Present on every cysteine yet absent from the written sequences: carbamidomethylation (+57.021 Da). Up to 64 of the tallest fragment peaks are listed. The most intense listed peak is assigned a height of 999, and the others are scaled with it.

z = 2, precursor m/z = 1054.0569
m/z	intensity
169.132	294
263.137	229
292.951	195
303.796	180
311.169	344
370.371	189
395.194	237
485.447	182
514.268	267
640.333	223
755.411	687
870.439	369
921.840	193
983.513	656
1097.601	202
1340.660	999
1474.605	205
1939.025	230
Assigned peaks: 514.268 is y_5, 755.411 is y_7, 870.439 is y_8, 983.513 is y_9, 1340.660 is y_12, 311.169 is int. PVN
Matches:
1. ELPVNTLDELIDQLGGPQR, fairly confident, 90%
Calculated monoisotopic mass: 2106.0957 Da
Error: +1.7 ppm
Cleavages seen: 5 of 18
Protein: Protein strawberry notch homolog 2 (SBNO2, Q9Y2G9)
Species: Homo sapiens
Residues the ladder does not order: E1-L7, D8-L10, Q13-L14, G15-R19

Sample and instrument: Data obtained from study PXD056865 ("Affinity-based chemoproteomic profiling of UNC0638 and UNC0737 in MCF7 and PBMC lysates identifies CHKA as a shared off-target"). This one is from Homo sapiens. Affinity-based chemoproteomics was used to find protein targets of the G9a/GLP inhibitor UNC0638 and its inactive control UNC0737. A biotinylated UNC0638 analogue on streptavidin beads enriched binders from MCF7 or PBMC lysates pre-incubated with DMSO, UNC0638 or UNC0737 as competitors. Conditions of this sample: strain: peripheral blood mononuclear cells; material: whole cell lysate; extract: affinity pull-down on immobilised UNC0965 (biotinylated UNC0638). Protease for the digest: trypsin. Recorded on Q Exactive. Fragment peaks have been charge-reduced to 1+ wherever their charge could be determined.